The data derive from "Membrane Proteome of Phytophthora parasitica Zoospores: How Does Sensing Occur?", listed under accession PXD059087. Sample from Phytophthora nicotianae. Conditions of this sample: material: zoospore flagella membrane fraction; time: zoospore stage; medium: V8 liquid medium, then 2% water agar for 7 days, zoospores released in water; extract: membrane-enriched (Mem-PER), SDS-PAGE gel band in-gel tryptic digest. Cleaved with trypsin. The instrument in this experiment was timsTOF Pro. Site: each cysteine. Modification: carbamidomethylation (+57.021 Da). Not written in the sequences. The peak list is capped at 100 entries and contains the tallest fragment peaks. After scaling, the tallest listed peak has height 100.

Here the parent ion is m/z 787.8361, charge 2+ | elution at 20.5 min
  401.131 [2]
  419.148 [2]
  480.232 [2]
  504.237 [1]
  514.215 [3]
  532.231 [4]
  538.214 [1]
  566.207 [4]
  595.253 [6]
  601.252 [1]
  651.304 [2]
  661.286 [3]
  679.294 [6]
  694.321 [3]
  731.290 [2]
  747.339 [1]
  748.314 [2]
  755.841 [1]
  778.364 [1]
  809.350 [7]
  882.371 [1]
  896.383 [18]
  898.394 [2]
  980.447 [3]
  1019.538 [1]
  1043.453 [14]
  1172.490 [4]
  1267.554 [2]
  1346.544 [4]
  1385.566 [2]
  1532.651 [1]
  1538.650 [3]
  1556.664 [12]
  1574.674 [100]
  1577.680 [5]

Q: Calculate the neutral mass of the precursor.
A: Neutral mass = 2 × (m/z − 1.00728) = 1573.658 Da.

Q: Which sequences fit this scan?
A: IDSSEFSDVDAM[Oxidation]SR
Confidence: 99%

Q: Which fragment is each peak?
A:
ion	m/z
y4	480.232
y5 +D	595.253
y6 +V	694.321
y7 +D	809.350
y8 +S	896.383
y9 +F	1043.453
y10 +E	1172.490
y12 +SS	1346.544
y13^2 +D	731.290
b5	532.231
b6 +F	679.294
b5-H2O	514.215
b6-H2O	661.286
b7-H2O	748.314
a6	651.304
prec-CH4SO^2	755.841
prec	1574.674

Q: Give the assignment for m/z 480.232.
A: The peak at m/z 480.232 is y4: the last 4 residues (AMSR), charge 1+.